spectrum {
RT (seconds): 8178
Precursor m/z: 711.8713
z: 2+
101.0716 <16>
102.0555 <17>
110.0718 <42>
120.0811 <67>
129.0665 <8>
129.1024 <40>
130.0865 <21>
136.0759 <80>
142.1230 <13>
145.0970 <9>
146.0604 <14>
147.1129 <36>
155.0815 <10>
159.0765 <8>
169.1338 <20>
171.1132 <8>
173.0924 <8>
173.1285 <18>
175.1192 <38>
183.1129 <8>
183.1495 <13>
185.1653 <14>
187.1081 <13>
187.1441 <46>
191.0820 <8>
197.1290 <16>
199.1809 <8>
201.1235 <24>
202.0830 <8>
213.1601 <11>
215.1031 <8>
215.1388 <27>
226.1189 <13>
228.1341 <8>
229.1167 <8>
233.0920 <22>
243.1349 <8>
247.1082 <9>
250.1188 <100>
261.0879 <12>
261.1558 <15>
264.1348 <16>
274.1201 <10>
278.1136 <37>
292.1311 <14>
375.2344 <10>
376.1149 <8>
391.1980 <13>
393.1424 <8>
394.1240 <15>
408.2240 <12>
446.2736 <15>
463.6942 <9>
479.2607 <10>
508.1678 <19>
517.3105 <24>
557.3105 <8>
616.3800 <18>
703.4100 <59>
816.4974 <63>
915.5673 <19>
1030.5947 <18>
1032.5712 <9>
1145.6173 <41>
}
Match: NYDDVLSVAASIR (prob. 0.90)
Modified residues: none
Chemical formula: C61H99N17O22
Share of listed intensity explained: 52%
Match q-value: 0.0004
Protein: Purine nucleoside phosphorylase (pnp-1, U4PSA1)
Protein positions: 38-50
Precursor neutral mass: 1421.728 Da
Order not shown by the fragments: N1-Y2, S11-I12
Ion assignments: a2 250.12 | Y immonium 136.08 | y8 816.50 | y7 703.41 | y11 1145.62 | y1 175.12 | b2 278.11 | LS internal 201.12 | y5 517.31 | y9 915.57 | b4 508.17 | y10 1030.59 | y6 616.38 | LS-CO internal 173.13 | YDD internal 394.12 | y4 446.27 | VL-CO internal 185.17 | SV internal 187.11 | b2-NH3 261.09 | VL internal 213.16 | y3 375.23 | AS internal 159.08 | DV internal 215.10 | LS-H2O internal 183.11 | b3 393.14 | b3-NH3 376.11 | VA internal 171.11

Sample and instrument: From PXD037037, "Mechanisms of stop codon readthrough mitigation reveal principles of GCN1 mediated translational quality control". Species listed for the study: Caenorhabditis elegans and Homo sapiens. Digested with trypsin. Recorded with HCD fragmentation (instrument: Q Exactive HF).